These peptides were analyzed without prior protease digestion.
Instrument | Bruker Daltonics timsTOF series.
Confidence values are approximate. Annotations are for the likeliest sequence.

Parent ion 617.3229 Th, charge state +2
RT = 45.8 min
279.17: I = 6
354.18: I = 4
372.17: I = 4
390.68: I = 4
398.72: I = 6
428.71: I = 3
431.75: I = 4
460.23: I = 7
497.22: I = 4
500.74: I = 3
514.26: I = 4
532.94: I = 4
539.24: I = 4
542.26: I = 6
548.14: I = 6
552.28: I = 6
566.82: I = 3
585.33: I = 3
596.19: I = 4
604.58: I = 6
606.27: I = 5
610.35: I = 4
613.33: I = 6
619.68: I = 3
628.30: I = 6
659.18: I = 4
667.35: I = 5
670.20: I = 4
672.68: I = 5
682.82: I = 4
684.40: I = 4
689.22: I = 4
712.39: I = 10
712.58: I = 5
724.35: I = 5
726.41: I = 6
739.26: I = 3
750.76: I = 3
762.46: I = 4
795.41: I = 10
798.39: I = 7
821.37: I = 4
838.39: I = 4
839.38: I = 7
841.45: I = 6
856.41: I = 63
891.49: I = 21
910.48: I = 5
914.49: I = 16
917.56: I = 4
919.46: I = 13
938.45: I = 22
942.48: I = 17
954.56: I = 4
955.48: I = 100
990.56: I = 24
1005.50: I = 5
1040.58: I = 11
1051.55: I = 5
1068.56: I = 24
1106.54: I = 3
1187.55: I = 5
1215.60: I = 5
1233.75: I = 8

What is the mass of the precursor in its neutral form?
Using (m/z − 1.00728) × 2, the mass is 1232.631 Da.

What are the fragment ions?
955.48 [b8], 856.41 [b7], 1068.56 [b9], 990.56 [y8], 938.45 [b8-NH3], 891.49 [y7], 1040.58 [a9], 839.38 [b7-NH3], 628.30 [b5], 279.17 [y2], 1051.55 [b9-NH3], 724.35 [b6-NH3], 762.46 [y6], 838.39 [b7-H2O], 514.26 [internal EVER], 428.71 [b7 2+]

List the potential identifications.
NEVERLDVLF
P(correct): 0.99

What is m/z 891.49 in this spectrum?
What appears at m/z 891.49 is y7, namely the last 7 residues (ERLDVLF), charge 1+.

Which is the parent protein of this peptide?
Dehydrogenase/reductase SDR family member 6 (BDH2, Q9BUT1), residues 70 to 79.

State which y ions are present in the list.
y2, y6, y7 and y8.

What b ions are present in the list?
b5, b7, b8 and b9.